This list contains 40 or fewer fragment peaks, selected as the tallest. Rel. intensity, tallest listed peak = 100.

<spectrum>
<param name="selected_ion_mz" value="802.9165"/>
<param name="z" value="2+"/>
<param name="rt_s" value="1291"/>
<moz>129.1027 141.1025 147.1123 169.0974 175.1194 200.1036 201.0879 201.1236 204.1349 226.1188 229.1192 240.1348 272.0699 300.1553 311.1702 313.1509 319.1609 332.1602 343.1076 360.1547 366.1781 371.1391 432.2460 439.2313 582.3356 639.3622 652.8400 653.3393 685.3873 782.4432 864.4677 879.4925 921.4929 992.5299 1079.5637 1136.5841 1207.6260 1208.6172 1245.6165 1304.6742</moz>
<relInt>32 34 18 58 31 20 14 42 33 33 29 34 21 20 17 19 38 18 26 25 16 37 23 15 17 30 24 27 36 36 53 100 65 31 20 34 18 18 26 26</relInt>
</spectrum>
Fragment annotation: 147.11 y1 +K, 204.13 y2 +G, 685.39 y7, 782.44 y8 +P, 879.49 y9 +P, 201.09 b2 +AE, 129.10 y1-H2O
Suggested sequence: AESPAAAQPPPPSVTGK
Conf.: 0.90
PTMs: none; Chemical formula: C70H113N19O24; Precursor mass error: -1.3 ppm; Explained intensity: 22%; Backbone bonds with an ion: 6 of 16; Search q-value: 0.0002; From protein: Striated muscle enriched protein kinase (SPEG, A0ABI7ZDH5); Protein positions: 545-561; Organism: Felis catus; Precursor neutral mass: 1603.818 Da
Another precursor seems to contribute: EVAPAGSAGPGAGPGPGVR [z=2] - 175.12 y1, 229.12 b2, 300.16 b3, 582.34 y6, 639.36 y7, 864.47 y10, 921.49 y11, 992.53 y12, 1079.56 y13, 1136.58 y14, 1207.63 y15, 1304.67 y16

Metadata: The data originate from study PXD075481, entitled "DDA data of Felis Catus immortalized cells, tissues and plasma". Material from Felis catus was analysed. Experimental condition: material: brain tissue; health: healthy. The protein sample was treated with trypsin for digestion. The mass spectrometer used was Q Exactive HF, with HCD as the fragmentation method.